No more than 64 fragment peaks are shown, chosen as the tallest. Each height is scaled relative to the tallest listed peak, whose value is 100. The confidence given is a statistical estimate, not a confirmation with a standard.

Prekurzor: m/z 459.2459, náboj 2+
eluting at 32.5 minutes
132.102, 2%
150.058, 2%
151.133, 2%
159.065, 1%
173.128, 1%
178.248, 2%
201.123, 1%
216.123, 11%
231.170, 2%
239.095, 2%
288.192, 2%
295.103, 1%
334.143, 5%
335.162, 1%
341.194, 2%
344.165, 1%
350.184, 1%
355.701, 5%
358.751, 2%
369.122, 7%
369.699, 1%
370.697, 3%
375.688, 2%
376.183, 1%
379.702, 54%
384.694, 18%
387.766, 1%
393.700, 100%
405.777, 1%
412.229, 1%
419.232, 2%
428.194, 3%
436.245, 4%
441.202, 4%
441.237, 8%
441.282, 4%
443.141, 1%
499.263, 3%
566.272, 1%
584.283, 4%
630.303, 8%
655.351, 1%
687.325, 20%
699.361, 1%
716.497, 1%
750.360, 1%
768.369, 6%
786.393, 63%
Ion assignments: 132.10: y1 +L; 231.17: y2 +V; 288.19: y3 +G; 419.23: y4 +M; 341.19: b3 +SPR; 412.23: b4 +A; 499.26: b5 +S; 630.30: b6 +M; 687.33: b7 +G; 344.17: b7^2; 786.39: b8 +V; 393.70: b8^2; 335.16: b7-18^2; 384.69: b8-18^2
Top candidate: SPRASMGVL, probability 0.99
Modifications: none; Molecular formula: C38H68N12O12S; Calculated mass: 916.4800 Da; Mass error: -3.0 ppm; Matched intensity: 61%; Backbone bonds with an ion: 6 of 8; Observed mass: 916.477 Da

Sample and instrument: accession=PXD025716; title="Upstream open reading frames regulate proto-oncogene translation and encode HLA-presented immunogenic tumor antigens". Organism of origin: Homo sapiens. Sample conditions: material: CD34-enriched hematopoietic progenitor cells from mobilized blood; clinical group: benign (no hematological malignancy); extract: HLA class I peptides (W6/32 immunoaffinity); method: nano-LC-MS/MS, Orbitrap Fusion Lumos, CID, positive. Prep note: protease digestion skipped. Precursor fragmentation: CID.